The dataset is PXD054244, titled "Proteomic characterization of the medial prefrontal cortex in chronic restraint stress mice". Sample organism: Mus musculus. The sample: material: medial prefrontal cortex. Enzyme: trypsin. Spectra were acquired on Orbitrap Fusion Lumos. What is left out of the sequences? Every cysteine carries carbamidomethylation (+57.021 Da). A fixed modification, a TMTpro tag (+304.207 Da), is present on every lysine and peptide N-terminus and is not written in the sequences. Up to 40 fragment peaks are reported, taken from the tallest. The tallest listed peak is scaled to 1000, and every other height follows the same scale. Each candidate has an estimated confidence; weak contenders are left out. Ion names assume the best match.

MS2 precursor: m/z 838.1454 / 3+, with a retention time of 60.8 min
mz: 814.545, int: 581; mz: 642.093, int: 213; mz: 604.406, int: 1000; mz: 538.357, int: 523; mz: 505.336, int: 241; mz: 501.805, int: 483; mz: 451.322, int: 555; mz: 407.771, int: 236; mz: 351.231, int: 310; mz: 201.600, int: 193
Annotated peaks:
451.322  y1 +K
538.357  y2 +S
505.336  b2 +VT
604.406  b3 +V
814.545  b5 +PL
First choice: VTVPLMGAISDLCEALSK
How sure: 0.90
Next best: none
Modifications: only the fixed ones
Formula: C98[13C]14H192N22[15N]4O33S2
Error: +8.2 ppm
Backbone bonds with an ion: 5 of 17
Species: Mus musculus
Order not fixed by the main ion series: V1-T2, P4-L5, M6-L16